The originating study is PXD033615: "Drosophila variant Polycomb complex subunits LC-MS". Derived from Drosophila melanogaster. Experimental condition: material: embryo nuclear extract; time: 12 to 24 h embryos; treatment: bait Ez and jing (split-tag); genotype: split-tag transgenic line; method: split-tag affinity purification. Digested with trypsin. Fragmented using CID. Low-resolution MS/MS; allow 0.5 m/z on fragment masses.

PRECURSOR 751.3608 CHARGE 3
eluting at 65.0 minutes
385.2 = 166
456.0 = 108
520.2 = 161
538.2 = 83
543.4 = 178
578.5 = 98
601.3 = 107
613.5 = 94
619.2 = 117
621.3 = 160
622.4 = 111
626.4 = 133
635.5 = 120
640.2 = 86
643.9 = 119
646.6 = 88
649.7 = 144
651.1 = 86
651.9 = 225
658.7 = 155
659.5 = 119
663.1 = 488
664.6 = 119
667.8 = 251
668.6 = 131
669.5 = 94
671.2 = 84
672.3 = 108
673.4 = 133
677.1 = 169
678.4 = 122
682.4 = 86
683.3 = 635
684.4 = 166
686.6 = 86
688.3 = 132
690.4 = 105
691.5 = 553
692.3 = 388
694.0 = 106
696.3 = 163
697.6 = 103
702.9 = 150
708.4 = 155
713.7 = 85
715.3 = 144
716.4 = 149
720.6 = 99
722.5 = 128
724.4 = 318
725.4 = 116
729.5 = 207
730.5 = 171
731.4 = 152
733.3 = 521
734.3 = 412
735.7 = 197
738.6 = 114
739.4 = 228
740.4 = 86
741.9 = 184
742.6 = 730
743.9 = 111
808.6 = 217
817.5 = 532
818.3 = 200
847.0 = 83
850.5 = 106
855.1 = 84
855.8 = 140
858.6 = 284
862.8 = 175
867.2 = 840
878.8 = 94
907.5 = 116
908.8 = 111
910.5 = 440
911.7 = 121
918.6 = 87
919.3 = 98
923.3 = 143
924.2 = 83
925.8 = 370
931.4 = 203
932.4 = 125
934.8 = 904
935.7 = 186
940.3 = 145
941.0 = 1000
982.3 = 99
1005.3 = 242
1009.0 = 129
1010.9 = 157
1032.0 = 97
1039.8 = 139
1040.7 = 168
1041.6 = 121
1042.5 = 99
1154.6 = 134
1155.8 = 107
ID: GDAEFVDAIHTSVYGM(+15.99)GTPIR (0.99)
PTMs: oxidation on M16
Formula: C98H150N26O33S
Monoisotopic mass: 2251.0579 Da
Precursor mass error: +1.2 ppm
Share of listed intensity explained: 31%
Bonds covered: 11 of 20
Protein: Vitellogenin-1 (Yp1, P02843)
Location: 301-321
Protein's organism: Drosophila melanogaster
Neutral mass: 2251.061 Da
Stretches of unproven order: G1-D2, D7-A8, H10-V13, Y14-G15, G17-T18, P19-R21
Peak annotations: 941.0 (y17(2+)), 934.8 (b18(2+)), 867.2 (y16(2+)), 817.5 (y15(2+)), 663.1 (b13-H2O(2+)), 910.5 (y8), 724.4 (y13(2+)), 667.8 (y12(2+)), 1005.3 (y18(2+)), 543.4 (y5), 1040.7 (y19(2+)), 385.2 (y3), 520.2 (b5), 911.7 (y8 isotope), 619.2 (b6), 690.4 (y6), 918.6 (b9)